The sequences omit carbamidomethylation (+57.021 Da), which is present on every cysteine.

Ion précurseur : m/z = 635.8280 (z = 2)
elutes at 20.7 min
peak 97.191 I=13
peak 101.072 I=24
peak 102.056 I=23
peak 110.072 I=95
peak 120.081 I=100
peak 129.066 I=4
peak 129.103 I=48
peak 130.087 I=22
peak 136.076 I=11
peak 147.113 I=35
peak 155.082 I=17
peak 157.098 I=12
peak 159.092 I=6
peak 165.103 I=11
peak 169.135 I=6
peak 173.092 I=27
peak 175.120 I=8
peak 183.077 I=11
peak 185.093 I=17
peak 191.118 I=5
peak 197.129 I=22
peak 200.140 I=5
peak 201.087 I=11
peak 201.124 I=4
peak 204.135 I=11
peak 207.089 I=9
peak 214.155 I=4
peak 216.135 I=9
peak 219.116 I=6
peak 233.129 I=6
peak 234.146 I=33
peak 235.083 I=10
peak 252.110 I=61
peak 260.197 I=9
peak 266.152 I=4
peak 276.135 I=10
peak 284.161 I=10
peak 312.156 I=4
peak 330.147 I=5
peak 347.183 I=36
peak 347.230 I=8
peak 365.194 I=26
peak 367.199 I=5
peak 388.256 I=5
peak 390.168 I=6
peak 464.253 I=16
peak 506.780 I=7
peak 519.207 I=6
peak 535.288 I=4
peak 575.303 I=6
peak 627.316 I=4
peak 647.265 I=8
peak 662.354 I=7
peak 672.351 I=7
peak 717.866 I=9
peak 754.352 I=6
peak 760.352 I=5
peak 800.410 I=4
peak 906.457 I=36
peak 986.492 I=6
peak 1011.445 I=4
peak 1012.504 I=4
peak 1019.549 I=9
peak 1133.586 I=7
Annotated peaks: 147.11 = y(1) | 260.20 = y(2) | 388.26 = y(3) | 906.46 = y(7) | 1019.55 = y(8) | 1133.59 = y(9) | 252.11 = b(2) | 365.19 = b(3) | 754.35 = b(6) | 129.10 = y(1)-H2O | 130.09 = y(1)-NH3 | 235.08 = b(2)-NH3 | 347.18 = b(3)-H2O | 627.32 = precursor-NH3^2 | 390.17 = int PYE | 519.21 = int PYEE | 647.27 = int PYEEQ | 760.35 = int PYEEQL | 101.07 = immonium Q | 102.06 = immonium E | 110.07 = immonium H | 136.08 = immonium Y
Candidate: HNIPYEEQLK
Confidence: secure, 99%
Mods: none
Elemental formula: C57H87N15O18
Share of listed intensity explained: 51%
Observed mass: 1269.641 Da

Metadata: Digest: trypsin. Data were collected on Q Exactive HF.